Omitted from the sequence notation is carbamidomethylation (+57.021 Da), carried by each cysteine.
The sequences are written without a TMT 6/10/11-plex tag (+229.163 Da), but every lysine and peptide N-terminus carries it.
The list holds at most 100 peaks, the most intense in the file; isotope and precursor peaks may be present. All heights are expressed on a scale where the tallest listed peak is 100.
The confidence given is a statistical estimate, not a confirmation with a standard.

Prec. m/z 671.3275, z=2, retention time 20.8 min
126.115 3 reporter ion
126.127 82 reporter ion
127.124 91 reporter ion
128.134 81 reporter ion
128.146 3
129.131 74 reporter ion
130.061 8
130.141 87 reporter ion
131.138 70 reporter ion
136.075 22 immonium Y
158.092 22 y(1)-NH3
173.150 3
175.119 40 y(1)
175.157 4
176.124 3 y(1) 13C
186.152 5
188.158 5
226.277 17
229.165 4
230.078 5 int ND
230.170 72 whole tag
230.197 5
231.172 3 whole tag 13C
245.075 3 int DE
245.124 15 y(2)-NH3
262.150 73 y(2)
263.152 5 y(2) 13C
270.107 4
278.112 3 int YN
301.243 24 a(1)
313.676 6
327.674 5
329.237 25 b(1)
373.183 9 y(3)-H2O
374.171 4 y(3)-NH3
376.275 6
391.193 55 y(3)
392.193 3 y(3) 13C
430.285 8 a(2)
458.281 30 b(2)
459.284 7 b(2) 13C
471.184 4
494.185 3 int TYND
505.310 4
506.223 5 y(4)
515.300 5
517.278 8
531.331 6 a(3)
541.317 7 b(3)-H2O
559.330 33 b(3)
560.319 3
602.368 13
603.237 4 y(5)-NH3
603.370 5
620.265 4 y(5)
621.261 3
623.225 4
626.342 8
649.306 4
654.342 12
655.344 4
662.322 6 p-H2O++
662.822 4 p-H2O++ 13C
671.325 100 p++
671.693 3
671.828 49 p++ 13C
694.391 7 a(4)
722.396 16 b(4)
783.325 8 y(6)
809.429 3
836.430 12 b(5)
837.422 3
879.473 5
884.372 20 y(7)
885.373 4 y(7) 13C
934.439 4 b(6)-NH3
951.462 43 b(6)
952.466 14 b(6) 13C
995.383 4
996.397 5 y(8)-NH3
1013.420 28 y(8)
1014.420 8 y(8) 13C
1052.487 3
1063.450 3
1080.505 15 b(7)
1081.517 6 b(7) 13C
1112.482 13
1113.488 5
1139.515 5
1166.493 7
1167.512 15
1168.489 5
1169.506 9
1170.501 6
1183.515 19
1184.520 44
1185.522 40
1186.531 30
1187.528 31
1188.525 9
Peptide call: VETYNDESR
Confidence: near certain
Alternatives: n/a
Mods: only the fixed ones
Intensity explained: 76%
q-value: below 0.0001
Protein: Replication protein A 70 kDa DNA-binding subunit (RPA1, P27694)
Position in protein: 578-586
Taxon: Homo sapiens
Precursor neutral mass: 1340.640 Da
Stretches of unproven order: none

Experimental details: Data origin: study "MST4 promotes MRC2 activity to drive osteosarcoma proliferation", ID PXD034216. Sample: Homo sapiens. Conditions of this sample: strain: SaOS-2; material: osteosarcoma cells; tmt mix: MST4 overexpression and empty vector control, three replicates each. enzyme=trypsin. These are HCD spectra acquired on Orbitrap Fusion.